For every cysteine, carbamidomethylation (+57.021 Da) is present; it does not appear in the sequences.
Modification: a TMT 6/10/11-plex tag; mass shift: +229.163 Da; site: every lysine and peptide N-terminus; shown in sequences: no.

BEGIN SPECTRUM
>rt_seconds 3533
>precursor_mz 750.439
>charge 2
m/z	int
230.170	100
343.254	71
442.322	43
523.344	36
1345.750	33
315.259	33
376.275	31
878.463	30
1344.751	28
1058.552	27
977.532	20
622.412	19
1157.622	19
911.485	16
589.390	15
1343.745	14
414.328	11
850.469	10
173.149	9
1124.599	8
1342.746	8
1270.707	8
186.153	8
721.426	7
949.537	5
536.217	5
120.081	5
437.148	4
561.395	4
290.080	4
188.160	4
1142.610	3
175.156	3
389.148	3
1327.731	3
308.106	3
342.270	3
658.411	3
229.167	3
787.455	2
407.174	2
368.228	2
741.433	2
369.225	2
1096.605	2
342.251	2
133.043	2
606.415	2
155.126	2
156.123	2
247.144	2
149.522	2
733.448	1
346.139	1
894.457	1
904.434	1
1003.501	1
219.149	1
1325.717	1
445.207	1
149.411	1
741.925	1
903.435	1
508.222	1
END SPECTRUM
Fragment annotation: 376.275: y1 +K; 523.344: y2 +F; 622.412: y3 +V; 911.485: y5 +CE; 1058.552: y6 +F; 1157.622: y7 +V; 343.254: b1 +L; 442.322: b2 +V; 589.390: b3 +F; 878.463: b5 +CE; 977.532: b6 +V; 1124.599: b7 +F; 733.448: y4-H2O; 894.457: y5-NH3; 315.259: a1; 414.328: a2; 561.395: a3; 850.469: a5; 949.537: a6; 1096.605: a7; 741.433: p-H2O 2+; 741.925: p-NH3 2+; 219.149: internal-VF-CO; 247.144: internal-VF; 290.080: internal-CE; 308.106: internal-FC; 389.148: internal-CEV; 407.174: internal-VFC; 437.148: internal-FCE; 536.217: internal-VFCE; 120.081: F immonium; 133.043: C(cam) immonium; 230.170: whole tag
Ranked matches:
* LVFCEVFK: 99%
Bond coverage: 6 of 7
Residues the ladder does not order: C4-E5

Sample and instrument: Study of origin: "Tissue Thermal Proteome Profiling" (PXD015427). Sample species: Rattus norvegicus. Cleaved with trypsin. MS/MS on Q Exactive, fragmentation by HCD.